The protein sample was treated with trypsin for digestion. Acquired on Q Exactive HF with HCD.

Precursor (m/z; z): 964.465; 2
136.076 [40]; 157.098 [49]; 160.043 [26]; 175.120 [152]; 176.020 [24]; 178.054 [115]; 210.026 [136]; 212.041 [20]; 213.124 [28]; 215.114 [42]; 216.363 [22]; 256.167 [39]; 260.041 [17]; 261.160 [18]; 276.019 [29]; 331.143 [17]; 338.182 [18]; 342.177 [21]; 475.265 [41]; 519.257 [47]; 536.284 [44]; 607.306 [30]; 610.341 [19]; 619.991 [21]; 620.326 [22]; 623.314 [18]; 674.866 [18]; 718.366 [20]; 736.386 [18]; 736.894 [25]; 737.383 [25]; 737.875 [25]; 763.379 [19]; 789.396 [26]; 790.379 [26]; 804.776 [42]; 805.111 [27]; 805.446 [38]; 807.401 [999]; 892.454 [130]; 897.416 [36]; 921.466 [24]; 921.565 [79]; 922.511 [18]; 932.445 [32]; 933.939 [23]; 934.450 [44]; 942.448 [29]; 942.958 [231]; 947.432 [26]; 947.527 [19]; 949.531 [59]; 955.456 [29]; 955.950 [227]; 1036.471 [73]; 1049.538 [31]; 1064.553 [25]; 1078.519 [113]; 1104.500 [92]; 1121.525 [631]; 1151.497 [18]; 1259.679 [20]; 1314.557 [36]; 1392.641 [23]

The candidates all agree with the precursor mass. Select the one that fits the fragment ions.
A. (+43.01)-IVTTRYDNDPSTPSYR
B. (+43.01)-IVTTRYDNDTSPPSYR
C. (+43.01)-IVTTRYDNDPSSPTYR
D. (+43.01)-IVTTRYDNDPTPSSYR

Candidate C, (+43.01)-IVTTRYDNDPSSPTYR.

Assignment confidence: 90%
Fragment assignments: 136.076 = imm Y, 157.098 = b1, 175.120 = y1, 256.167 = b2, 338.182 = y2, 519.257 = y4-NH3, 536.284 = y4, 623.314 = y5, 789.396 = y7-H2O, 790.379 = y7-NH3, 807.401 = y7, 892.454 = b7, 955.456 = precursor-H2O++, 955.950 = precursor-NH3++, 1036.471 = y9, 1104.500 = b9-NH3, 1121.525 = b9, 1151.497 = y10, 1314.557 = y11, 1392.641 = b12